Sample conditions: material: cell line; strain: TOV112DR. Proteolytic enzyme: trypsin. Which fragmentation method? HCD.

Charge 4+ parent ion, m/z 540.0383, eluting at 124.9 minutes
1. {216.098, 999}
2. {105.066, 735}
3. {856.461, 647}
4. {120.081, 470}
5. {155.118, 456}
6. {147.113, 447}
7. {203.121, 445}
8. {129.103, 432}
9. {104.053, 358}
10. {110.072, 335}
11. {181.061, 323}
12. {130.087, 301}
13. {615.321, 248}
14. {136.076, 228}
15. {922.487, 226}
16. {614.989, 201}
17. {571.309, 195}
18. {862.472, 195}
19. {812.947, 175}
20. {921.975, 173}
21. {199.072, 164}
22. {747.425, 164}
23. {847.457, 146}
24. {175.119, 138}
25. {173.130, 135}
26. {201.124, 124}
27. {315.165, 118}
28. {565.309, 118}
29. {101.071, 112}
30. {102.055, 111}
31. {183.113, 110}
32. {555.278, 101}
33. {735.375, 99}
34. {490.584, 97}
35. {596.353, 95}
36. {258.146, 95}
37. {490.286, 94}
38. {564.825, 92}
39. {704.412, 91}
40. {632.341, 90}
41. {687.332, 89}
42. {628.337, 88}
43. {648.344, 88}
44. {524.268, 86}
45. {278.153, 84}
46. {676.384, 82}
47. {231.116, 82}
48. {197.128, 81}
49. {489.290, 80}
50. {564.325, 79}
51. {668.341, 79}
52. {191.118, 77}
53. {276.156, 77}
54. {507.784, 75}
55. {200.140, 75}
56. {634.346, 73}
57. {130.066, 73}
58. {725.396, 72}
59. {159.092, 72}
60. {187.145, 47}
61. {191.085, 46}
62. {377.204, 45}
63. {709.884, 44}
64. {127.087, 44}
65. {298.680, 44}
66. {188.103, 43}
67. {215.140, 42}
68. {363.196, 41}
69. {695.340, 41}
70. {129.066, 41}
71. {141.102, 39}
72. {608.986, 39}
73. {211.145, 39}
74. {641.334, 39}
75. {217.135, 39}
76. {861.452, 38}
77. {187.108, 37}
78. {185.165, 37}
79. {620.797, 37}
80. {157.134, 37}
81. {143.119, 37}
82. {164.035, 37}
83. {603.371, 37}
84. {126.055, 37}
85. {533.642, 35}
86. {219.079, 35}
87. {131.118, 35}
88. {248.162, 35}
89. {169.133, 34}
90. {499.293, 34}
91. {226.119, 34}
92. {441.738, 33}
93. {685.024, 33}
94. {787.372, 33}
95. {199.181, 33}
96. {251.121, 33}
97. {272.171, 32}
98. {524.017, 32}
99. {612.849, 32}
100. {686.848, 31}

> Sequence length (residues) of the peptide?
It has 19 residues.

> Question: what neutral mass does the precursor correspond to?
The m/z less the proton mass (1.00728), all multiplied by 4, is 2156.124 Da.

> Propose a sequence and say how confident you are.
1. SQVMSMARPQLSHTILTEK	near certain

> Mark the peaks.
imm(Q) = 101.07, imm(E) = 102.06, imm(M) = 104.05, imm(H) = 110.07, y1-H2O = 129.10, y2-NH3++ = 130.07, y1-NH3 = 130.09, y1 = 147.11, internal LS-CO = 173.13, internal LS-H2O = 183.11, internal TI-CO = 187.15, a2 = 188.10, internal MS-CO = 191.09, internal TI-H2O = 197.13, b2-NH3 = 199.07, internal LS = 201.12, internal VM-CO = 203.12, internal TI = 215.14, b2 = 216.10, internal MS = 219.08, internal PQ = 226.12, internal VM = 231.12, y2-H2O = 258.15, y2 = 276.16, b3 = 315.17, y3 = 377.20, y4 = 490.29, y15+++ = 571.31, y5 = 603.37, y16+++ = 614.99, y16+++ 13C = 615.32, y6 = 704.41, y13++ = 747.43, y14++ = 812.95, y15-H2O++ = 847.46, y15++ = 856.46, y16++ = 921.98